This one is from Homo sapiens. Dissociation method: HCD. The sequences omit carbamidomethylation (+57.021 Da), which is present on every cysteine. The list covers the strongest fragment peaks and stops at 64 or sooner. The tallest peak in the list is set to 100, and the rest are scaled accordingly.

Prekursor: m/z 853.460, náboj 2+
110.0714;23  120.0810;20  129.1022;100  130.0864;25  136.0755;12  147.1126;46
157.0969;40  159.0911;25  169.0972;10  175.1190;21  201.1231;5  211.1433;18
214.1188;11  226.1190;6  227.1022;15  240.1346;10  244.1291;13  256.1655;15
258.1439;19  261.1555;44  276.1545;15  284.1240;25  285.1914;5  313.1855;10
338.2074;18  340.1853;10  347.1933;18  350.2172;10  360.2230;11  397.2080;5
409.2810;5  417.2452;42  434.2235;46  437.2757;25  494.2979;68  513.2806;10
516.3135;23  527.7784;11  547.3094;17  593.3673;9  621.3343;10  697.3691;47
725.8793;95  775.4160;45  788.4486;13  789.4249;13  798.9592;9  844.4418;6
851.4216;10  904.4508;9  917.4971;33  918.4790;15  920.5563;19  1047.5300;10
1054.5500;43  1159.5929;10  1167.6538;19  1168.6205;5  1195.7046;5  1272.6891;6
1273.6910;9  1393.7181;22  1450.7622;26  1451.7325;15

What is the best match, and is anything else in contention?
GVVGPELHEQLLSAEK (0.99)

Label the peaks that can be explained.
129.1022 is a2 | 725.8793 is y13^2 | 697.3691 is y12^2 | 147.1126 is y1 | 434.2235 is y4 | 775.4160 is y14^2 | 1054.5500 is y9 | 157.0969 is b2 | 917.4971 is y8 | 1450.7622 is y13 | 284.1240 is internal GPE | 130.0864 is y1-NH3 | 110.0714 is immonium H | 1393.7181 is y12 | 258.1439 is y2-H2O | 347.1933 is y3 | 547.3094 is y5 | 227.1022 is internal PE | 918.4790 is b9 | 276.1545 is y2 | 256.1655 is b3 | 788.4486 is y7 | 789.4249 is b8 | 527.7784 is y9^2 | 313.1855 is b4 | 1159.5929 is b11 | 340.1853 is internal PEL | 1272.6891 is b12 | 844.4418 is prec-H2O^2 | 201.1231 is internal LS | 397.2080 is internal GPEL | 285.1914 is a4

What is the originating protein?
Plectin (PLEC, Q15149), residues 3553 to 3568.